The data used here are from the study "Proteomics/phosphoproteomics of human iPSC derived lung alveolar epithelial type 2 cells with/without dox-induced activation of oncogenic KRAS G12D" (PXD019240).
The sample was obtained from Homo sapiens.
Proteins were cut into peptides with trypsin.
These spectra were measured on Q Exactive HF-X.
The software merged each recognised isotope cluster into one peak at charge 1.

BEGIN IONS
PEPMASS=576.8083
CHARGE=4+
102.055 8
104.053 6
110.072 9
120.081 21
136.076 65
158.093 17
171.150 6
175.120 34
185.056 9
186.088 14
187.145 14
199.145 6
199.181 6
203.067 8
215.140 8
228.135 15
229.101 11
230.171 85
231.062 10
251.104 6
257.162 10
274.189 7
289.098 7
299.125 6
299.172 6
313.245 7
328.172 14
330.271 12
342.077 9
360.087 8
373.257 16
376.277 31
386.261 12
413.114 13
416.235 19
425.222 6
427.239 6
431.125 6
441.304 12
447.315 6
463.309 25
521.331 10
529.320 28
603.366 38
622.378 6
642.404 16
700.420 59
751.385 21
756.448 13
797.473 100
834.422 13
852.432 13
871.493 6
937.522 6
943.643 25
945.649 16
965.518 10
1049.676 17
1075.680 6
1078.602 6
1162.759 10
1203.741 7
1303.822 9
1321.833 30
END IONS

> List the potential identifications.
1) DDYK[TMT6plex]TLINAEDPPMVVVR [near certain]

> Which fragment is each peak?
E immonium = 102.055, M immonium = 104.053, Y immonium = 136.076, y1-NH3 = 158.093, internal-VV-CO = 171.150, y1 = 175.120, internal-NA = 186.088, internal-TL-CO = 187.145, internal-VV = 199.145, a2 = 203.067, internal-TL = 215.140, internal-IN = 228.135, internal-PM = 229.101, intact tag = 230.171, b2 = 231.062, y2-NH3 = 257.162, y2 = 274.189, internal-INA = 299.172, internal-PMV = 328.172, y3 = 373.257, internal-PPMV = 425.222, internal-PMVV = 427.239, internal-YK[TMT6plex] = 521.331, y5 = 603.366, internal-YK[TMT6plex]T = 622.378, y6 = 700.420, b4 = 751.385, y7 = 797.473, b5-H2O = 834.422, b5 = 852.432, a6 = 937.522, b6 = 965.518, b7 = 1078.602

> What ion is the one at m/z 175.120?
mz=175.120; ion=y1; description=the last residue (R), charge 1+